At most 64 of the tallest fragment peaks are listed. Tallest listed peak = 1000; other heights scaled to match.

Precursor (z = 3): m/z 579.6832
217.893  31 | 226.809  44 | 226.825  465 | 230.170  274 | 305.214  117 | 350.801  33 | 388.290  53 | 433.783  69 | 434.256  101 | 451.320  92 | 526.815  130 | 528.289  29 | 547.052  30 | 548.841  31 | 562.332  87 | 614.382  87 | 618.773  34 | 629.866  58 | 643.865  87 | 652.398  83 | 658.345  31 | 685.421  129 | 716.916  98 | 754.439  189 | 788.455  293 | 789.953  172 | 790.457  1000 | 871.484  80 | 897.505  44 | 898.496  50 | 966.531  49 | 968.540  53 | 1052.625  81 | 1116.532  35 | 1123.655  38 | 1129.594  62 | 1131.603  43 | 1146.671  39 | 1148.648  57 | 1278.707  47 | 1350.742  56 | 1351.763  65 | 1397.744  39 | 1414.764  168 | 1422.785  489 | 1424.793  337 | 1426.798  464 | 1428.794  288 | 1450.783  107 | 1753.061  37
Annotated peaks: [(451.320, "y1"), (614.382, "y2"), (685.421, "y3"), (871.484, "y5"), (652.398, "y6^2+"), (434.256, "b1"), (433.783, "b2^2+"), (1052.625, "b4"), (526.815, "b4^2+"), (1123.655, "b5"), (562.332, "b5^2+"), (643.865, "b6^2+"), (305.214, "whole tag")]
What it could be: {"[TMTpro]-EK[TMTpro]GEAYK[TMTpro]": "99%"}
Elemental formula: C60[13C]21H132N12[15N]6O22; Matched intensity: 18%; Bonds covered: 5 of 6; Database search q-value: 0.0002; Order not fixed by the main ion series: G3-E4

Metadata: Digested with trypsin. The measurements were made on Orbitrap Fusion Lumos.